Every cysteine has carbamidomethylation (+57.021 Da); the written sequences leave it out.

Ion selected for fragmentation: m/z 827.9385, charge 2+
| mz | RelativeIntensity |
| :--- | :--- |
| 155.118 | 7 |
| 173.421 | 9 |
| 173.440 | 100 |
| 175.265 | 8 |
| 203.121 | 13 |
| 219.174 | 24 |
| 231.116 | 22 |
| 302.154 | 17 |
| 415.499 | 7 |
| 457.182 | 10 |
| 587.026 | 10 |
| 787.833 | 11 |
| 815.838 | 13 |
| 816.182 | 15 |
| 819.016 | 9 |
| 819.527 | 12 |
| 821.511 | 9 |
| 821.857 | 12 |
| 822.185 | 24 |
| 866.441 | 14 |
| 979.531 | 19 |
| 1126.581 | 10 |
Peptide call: VMALNFIQEMALFK (prob. 0.90)
Modifications: none | Share of listed intensity explained: 26% | Backbone bonds with an ion: 5 of 13 | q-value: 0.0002 | Source protein: Centrosomal protein of 104 kDa (Cep104, Q80V31) | Residues: 545-558 | Measured neutral mass: 1653.862 Da
Fragment matches: 203.121 [a2+]; 231.116 [b2+]; 302.154 [b3+]; 866.441 [y7+]; 979.531 [y8+]; 1126.581 [y9+]

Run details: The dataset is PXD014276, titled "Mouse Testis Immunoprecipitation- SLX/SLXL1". Organism of origin: Mus musculus. Enzyme: trypsin. Fragmentation was carried out by HCD.